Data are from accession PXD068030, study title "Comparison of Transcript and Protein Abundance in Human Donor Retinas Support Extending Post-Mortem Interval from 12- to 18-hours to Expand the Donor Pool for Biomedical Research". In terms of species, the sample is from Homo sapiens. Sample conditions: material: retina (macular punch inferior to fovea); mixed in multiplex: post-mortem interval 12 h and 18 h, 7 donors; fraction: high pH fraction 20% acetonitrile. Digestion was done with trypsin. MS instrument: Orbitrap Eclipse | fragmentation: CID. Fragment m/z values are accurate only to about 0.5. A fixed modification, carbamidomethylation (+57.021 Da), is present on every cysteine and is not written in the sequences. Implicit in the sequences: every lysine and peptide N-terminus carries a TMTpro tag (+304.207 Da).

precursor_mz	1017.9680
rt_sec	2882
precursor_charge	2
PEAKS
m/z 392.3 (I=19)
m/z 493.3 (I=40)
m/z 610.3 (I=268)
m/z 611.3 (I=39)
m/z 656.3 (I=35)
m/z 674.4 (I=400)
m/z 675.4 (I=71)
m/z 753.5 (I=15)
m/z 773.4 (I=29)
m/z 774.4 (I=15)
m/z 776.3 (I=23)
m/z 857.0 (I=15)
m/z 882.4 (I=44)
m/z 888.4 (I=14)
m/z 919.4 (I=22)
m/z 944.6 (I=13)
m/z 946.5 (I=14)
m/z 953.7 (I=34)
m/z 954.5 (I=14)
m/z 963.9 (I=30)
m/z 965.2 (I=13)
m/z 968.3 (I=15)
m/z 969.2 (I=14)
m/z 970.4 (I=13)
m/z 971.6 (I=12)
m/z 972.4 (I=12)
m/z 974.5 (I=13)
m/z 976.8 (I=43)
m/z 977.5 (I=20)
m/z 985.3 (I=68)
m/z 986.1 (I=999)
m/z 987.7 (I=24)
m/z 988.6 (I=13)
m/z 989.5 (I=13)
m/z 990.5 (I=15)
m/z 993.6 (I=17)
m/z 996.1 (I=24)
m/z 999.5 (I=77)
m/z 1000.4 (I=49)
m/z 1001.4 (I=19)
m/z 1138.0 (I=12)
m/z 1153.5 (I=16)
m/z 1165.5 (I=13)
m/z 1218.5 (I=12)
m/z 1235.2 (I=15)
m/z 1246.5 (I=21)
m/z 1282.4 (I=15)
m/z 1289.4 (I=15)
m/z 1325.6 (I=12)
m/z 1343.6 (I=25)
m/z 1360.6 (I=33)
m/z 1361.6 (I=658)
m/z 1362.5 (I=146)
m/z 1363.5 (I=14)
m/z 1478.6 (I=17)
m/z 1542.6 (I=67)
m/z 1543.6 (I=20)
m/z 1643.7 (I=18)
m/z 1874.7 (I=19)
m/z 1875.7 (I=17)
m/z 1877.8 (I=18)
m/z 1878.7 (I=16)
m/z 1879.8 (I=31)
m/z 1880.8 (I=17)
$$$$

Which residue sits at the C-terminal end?
Arginine, i.e. R.

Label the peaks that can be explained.
b2 at 493.3 | y6-H2O at 656.3 | y6 at 674.4 | y6 M+1 at 675.4 | b5 at 882.4 | y8-NH3 at 919.4 | b8 at 1246.5 | b9-H2O at 1343.6 | b9 at 1361.6 | b9 M+1 at 1362.5 | y13 at 1542.6 | y13 M+1 at 1543.6

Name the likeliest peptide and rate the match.
STPYECGFDPM[+15.9949]SPAR, almost certain

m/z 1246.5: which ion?
The m/z 1246.5 peak is b8, meaning the first 8 residues (STPYECGF), charge 1+.

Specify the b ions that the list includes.
b2, b5, b8 and b9.